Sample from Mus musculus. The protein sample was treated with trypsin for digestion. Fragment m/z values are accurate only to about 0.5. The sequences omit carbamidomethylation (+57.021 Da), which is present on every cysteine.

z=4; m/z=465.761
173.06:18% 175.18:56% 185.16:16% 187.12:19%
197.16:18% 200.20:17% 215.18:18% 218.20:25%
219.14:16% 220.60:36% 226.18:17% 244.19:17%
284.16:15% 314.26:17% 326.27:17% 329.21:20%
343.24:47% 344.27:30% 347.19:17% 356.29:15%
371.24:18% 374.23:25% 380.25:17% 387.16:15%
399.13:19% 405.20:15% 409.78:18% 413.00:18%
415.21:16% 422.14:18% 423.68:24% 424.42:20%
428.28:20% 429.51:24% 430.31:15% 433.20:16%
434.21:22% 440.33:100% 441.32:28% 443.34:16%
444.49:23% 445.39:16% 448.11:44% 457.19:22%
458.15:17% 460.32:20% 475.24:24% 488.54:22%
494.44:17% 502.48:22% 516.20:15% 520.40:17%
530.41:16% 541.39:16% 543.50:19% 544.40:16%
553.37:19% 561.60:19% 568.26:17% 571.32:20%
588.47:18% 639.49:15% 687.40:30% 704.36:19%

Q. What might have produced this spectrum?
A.
* GRATGKGFVEFAAKPPAR [0.99]

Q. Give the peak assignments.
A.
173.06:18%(?) 175.18:56%(y_1) 185.16:16%(?) 187.12:19%(?)
197.16:18%(?) 200.20:17%(?) 215.18:18%(?) 218.20:25%(?)
219.14:16%(?) 220.60:36%(y_4 2+) 226.18:17%(?) 244.19:17%(?)
284.16:15%(?) 314.26:17%(?) 326.27:17%(?) 329.21:20%(?)
343.24:47%(y_3) 344.27:30%(?) 347.19:17%(?) 356.29:15%(?)
371.24:18%(?) 374.23:25%(?) 380.25:17%(?) 387.16:15%(?)
399.13:19%(?) 405.20:15%(?) 409.78:18%(?) 413.00:18%(?)
415.21:16%(?) 422.14:18%(?) 423.68:24%(?) 424.42:20%(?)
428.28:20%(?) 429.51:24%(?) 430.31:15%(?) 433.20:16%(?)
434.21:22%(?) 440.33:100%(y_4) 441.32:28%(y_4 M+1) 443.34:16%(b_5)
444.49:23%(?) 445.39:16%(?) 448.11:44%(?) 457.19:22%(?)
458.15:17%(?) 460.32:20%(?) 475.24:24%(?) 488.54:22%(?)
494.44:17%(?) 502.48:22%(b_10 2+) 516.20:15%(?) 520.40:17%(?)
530.41:16%(?) 541.39:16%(?) 543.50:19%(y_10 2+) 544.40:16%(?)
553.37:19%(b_6-H2O) 561.60:19%(?) 568.26:17%(y_5) 571.32:20%(b_6)
588.47:18%(?) 639.49:15%(y_6) 687.40:30%(?) 704.36:19%(?)

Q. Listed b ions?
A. b5, b6 and b10.

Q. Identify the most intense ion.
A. For m/z 440.33, the assignment is y_4: the last 4 residues (PPAR), charge 1+.